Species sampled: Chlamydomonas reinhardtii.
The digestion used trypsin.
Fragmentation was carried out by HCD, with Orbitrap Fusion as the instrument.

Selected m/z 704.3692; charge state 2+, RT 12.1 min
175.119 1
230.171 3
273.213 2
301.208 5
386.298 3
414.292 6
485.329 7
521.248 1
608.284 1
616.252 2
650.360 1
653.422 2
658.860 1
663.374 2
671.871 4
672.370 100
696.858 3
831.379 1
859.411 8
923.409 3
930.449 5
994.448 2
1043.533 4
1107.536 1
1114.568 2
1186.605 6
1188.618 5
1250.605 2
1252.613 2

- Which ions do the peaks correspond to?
  y(1) = 175.119 | cleaved tag = 230.171 | a(1) = 273.213 | b(1) = 301.208 | a(2) = 386.298 | b(2) = 414.292 | b(3) = 485.329 | y(5) = 521.248 | y(6) = 608.284 | b(5) = 653.422 | precursor-CH4SO²⁺ = 672.370 | y(9)-CH4SO = 859.411 | y(9) = 923.409 | y(10)-CH4SO = 930.449 | y(10) = 994.448 | y(11)-CH4SO = 1043.533 | y(11) = 1107.536

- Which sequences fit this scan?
  [TMT6plex]-AIAPAM[Oxidation]SSMAGR
How sure: almost certain, 98%

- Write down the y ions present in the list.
  y1, y5, y6, y9, y10 and y11.